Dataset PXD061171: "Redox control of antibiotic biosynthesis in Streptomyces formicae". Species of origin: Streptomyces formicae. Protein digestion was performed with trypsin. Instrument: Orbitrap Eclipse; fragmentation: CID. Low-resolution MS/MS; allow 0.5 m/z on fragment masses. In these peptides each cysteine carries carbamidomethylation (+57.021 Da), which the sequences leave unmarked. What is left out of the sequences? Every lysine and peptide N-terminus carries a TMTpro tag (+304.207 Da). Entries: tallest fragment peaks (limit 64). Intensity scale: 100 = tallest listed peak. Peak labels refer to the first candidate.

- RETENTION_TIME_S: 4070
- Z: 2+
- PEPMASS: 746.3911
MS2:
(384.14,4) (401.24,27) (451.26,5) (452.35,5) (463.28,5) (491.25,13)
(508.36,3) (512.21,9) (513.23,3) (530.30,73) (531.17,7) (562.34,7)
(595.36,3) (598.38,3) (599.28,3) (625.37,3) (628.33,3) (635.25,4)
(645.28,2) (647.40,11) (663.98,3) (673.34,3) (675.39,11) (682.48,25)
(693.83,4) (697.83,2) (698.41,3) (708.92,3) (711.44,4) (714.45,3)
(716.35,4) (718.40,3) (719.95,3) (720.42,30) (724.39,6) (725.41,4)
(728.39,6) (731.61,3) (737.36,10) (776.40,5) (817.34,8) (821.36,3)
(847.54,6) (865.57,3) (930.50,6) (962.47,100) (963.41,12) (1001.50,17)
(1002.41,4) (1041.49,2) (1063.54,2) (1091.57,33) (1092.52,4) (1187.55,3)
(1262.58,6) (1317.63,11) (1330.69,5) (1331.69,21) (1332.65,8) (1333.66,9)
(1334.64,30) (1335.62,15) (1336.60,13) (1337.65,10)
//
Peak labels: {"401.24": "y3 +PER", "530.30": "y4 +E", "645.28": "y5 +D", "716.35": "y6 +A", "817.34": "y7 +T", "930.50": "y8 +L", "1001.50": "y9 +A", "491.25": "b1 +W", "562.34": "b2 +A", "675.39": "b3 +L", "776.40": "b4 +T", "847.54": "b5 +A", "962.47": "b6 +D", "1091.57": "b7 +E", "1317.63": "b9 +PE", "384.14": "y3-17", "512.21": "y4-18", "628.33": "y5-17", "463.28": "a1", "647.40": "a3", "1063.54": "a7", "737.36": "p-18(2+)", "531.17": "y4 M+1", "963.41": "b6 M+1", "1002.41": "y9 M+1", "1092.52": "b7 M+1"}
Ranking:
- WALTADEPER (99%)
Chemical formula: C60[13C]7H103N15[15N]2O21; Explained intensity: 60%; Protein: D-alanine--D-alanine ligase (ddl, A0A291QGW7); Residues: 70-79; Protein's organism: Streptomyces formicae; Neutral mass: 1490.768 Da